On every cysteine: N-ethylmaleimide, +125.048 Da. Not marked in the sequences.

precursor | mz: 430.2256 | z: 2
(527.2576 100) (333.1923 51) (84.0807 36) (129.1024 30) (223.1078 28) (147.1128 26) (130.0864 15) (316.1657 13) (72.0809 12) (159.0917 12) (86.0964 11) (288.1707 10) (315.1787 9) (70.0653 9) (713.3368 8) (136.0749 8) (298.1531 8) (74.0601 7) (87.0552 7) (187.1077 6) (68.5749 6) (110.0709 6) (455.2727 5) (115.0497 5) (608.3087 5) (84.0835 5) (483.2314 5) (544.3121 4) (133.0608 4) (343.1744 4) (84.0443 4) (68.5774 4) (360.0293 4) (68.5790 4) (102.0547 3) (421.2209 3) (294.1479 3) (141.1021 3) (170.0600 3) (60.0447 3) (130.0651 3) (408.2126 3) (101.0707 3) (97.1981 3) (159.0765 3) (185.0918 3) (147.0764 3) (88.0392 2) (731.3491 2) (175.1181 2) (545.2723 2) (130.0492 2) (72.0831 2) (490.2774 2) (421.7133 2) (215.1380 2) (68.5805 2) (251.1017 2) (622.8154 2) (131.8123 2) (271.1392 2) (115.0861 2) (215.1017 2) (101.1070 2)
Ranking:
#1 TGRPDWK (highly likely)
Precursor error: +2.1 ppm
Share of listed intensity explained: 62%
Bond coverage: 4 of 6
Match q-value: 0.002
From protein: Protein LSM14 homolog car-1 (car-1, Q9XW17)
Observed mass: 858.437 Da
Fragment assignments:
70.0653 imm. P
74.0601 a1
84.0807 imm. K-17
88.0392 imm. D
101.1070 imm. K
129.1024 y1-18
130.0864 y1-17
147.1128 y1
159.0765 b2
159.0917 imm. W
298.1531 b3-17
315.1787 b3
316.1657 y2-17
333.1923 y2
421.2209 p-18^2
421.7133 p-17^2
527.2576 b5
545.2723 y4
713.3368 b6

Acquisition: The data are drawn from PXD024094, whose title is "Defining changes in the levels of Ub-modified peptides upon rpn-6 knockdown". Sample organism: Caenorhabditis elegans. Worms lysed in urea, trypsin digested, diGly (K-ε-GG) antibody enrichment of Ub-peptides, C18 StageTip cleanup, label-free LC-MS/MS on Q Exactive Plus. The sample: material: whole worms; genotype: wild type; time: day 5 of adulthood; extract: diGly (K-ε-GG) peptide enrichment; treatment: rpn-6 RNAi. Cleavage enzyme: trypsin. Ion dissociation was performed by HCD.